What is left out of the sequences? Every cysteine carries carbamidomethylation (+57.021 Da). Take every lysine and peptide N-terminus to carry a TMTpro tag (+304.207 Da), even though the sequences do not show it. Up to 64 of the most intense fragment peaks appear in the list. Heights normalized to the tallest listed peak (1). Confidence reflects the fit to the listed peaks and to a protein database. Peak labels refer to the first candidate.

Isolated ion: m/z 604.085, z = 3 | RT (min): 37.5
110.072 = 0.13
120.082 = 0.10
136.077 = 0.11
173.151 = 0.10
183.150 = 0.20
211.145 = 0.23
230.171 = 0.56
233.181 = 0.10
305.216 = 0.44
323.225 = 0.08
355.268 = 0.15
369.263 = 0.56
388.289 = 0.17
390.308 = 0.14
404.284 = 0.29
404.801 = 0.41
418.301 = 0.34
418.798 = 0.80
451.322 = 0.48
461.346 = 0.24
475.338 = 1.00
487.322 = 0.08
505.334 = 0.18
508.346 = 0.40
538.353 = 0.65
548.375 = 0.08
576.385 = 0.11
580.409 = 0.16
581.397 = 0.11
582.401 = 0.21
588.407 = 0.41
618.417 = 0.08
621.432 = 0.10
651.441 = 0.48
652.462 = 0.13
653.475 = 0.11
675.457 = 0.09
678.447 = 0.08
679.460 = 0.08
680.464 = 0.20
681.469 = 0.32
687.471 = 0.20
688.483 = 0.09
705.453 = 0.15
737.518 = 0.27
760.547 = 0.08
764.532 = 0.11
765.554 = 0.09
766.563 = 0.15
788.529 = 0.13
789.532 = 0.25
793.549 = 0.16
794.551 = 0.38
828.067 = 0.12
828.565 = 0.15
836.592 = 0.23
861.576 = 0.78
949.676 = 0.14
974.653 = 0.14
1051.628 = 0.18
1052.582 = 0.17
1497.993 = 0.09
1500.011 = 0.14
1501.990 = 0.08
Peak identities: 305.216 [whole tag], 369.263 [b1^2], 418.798 [b2^2], 451.322 [y1], 475.338 [b3^2], 538.353 [y2], 580.409 [b5^2], 651.441 [y3], 680.464 [b7^2], 737.518 [b1], 764.532 [y4], 836.592 [b2], 861.576 [y5], 949.676 [b3], 974.653 [y6]
Best candidate: KVIPIISK
Estimated probability: 0.99
Competing matches: -
Modified residues: only the fixed ones
Molecular formula: C67[13C]21H155N13[15N]6O19
Calculated monoisotopic mass: 1809.2273 Da
Bonds covered: 7 of 7
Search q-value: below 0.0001
From protein: Formin-binding protein 1-like (Fnbp1l, Q8K012)
Organism: Mus musculus

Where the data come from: The sample comes from Mus musculus. The sample: material: medial prefrontal cortex. Proteins were subjected to digestion with trypsin. Instrument = Orbitrap Fusion Lumos.